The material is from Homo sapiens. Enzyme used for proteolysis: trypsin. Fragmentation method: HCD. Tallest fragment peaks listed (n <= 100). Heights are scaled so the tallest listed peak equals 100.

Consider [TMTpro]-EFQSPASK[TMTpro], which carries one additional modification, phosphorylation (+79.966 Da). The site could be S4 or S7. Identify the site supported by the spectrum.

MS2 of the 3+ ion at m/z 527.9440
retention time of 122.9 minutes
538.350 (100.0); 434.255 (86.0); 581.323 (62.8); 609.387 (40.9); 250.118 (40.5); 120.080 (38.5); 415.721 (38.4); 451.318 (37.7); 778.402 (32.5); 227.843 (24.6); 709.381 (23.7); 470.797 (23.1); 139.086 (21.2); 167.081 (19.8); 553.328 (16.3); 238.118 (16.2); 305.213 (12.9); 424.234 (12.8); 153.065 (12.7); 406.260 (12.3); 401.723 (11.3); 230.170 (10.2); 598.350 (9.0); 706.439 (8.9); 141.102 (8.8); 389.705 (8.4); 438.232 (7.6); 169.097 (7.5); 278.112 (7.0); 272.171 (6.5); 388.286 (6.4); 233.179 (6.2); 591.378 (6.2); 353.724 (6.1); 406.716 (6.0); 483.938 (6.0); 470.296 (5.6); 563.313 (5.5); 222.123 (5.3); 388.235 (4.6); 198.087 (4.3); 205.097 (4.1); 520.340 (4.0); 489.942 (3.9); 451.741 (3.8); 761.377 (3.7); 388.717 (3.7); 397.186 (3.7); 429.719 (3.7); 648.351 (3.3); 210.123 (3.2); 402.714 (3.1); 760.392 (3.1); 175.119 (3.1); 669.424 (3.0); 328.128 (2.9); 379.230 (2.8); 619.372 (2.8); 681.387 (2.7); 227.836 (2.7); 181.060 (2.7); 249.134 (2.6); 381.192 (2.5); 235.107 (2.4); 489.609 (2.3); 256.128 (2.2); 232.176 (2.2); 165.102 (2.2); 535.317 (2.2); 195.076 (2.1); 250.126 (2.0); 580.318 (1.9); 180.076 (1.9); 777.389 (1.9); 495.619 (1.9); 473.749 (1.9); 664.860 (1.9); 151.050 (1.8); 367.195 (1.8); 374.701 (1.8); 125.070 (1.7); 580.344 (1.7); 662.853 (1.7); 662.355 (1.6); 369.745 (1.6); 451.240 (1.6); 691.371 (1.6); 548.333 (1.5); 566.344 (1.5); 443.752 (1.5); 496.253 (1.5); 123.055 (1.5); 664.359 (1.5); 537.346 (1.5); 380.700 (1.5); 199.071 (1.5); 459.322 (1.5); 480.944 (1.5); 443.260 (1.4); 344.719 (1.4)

The site that agrees with y2 at 538.350, y3 at 609.387 and y4 at 706.439 is S4 and not S7. Position of the modification: S4. Written out: [TMTpro]-EFQS[Phospho]PASK[TMTpro].

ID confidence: 99%
Peaks accounted for: y2 (538.350), b1 (434.255), b2 (581.323), y3 (609.387), immonium F (120.080), y1 (451.318), b4-H3PO4 (778.402), b3 (709.381), a2 (553.328), PAS-H2O internal (238.118), intact tag (305.213), a1 (406.260), y4 (706.439), PA-CO internal (141.102), PA internal (169.097), y3-H2O (591.378), y4++ (353.724), b2-H2O (563.313), y5-H3PO4++ (388.235), y2-H2O (520.340), a3 (681.387), PAS internal (256.128), b3-H2O (691.371), y4-H2O++ (344.719)